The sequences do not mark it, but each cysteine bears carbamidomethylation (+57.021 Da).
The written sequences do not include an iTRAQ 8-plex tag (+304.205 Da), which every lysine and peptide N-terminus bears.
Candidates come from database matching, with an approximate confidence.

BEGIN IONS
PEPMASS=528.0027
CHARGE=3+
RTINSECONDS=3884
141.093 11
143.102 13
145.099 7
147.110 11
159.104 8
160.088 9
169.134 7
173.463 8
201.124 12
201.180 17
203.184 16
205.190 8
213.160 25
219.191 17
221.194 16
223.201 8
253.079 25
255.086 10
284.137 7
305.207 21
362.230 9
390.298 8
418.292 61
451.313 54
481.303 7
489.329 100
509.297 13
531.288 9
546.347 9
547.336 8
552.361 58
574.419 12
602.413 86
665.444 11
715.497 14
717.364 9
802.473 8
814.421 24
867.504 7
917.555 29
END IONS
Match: IALLSDLTK
Est. probability: 0.99
Formula: C58[13C]14H128N16[15N]2O20
Calculated monoisotopic mass: 1580.9963 Da
Mass error: -6.3 ppm
Explained intensity: 61%
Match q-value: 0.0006
Cleavage: one end was not made by the enzyme
Order not fixed by the main ion series: S5-D6
Assignments: 201.124 [internal-LS] | 305.207 [whole tag] | 390.298 [a1] | 418.292 [b1] | 451.313 [y1] | 489.329 [b2] | 547.336 [y7++] | 552.361 [y2] | 574.419 [a3] | 602.413 [b3] | 665.444 [y3] | 715.497 [b4] | 867.504 [y5] | 917.555 [b6]

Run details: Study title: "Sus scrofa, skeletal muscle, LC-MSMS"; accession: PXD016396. In terms of species, the sample is from Sus scrofa domesticus. The sample: run type: fraction series; strain: Duroc x Landrace x Large White crossbred; material: longissimus dorsi skeletal muscle; multiplexed diets: control (1.31% lysine), lysine deficiency (0.83% lysine), lysine rescue, pooled reference; fraction: 8. Peptides were generated by digestion with trypsin. The mass spectrometer used was Orbitrap Fusion, with HCD as the fragmentation method.